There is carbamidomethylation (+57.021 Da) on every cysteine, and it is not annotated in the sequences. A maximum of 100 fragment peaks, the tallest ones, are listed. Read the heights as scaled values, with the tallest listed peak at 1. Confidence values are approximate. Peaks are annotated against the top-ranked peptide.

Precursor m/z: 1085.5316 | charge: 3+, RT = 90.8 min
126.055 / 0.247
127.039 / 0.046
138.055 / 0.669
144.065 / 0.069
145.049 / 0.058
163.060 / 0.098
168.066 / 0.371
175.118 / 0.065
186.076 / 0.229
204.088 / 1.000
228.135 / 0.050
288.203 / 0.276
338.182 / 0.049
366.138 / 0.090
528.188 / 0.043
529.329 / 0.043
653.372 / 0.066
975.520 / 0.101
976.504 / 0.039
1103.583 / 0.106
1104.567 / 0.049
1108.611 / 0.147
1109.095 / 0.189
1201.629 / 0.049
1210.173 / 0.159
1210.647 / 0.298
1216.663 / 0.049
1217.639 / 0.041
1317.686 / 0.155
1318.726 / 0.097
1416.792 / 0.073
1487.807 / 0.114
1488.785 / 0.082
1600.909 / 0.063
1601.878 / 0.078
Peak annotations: HexNAc fragment oxonium (138.055) | HexNAc fragment oxonium (144.065) | HexNAc-2H2O oxonium (168.066) | y1 (175.118) | HexNAc-H2O oxonium (186.076) | HexNAc oxonium (204.088) | b2 (228.135) | y2 (288.203) | HexHexNAc oxonium (366.138) | Hex2HexNAc oxonium (528.188) | y5 (653.372) | y9 (975.520) | y10 (1103.583) | Y0++ (1108.611) | Y1++ (1210.173) | y11 (1216.663) | y12 (1317.686) | y13 (1416.792) | y14 (1487.807) | y15 (1600.909)
Peptide: NLSTSIIAVTIQGGAHHLDLR carrying about 1038 Da of N-glycan of unsettled composition
Chance of being right: 90%
Measured neutral mass: 3253.573 Da

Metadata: The sample was taken from Rattus norvegicus. The digestion used trypsin. Instrument for these spectra: Q Exactive.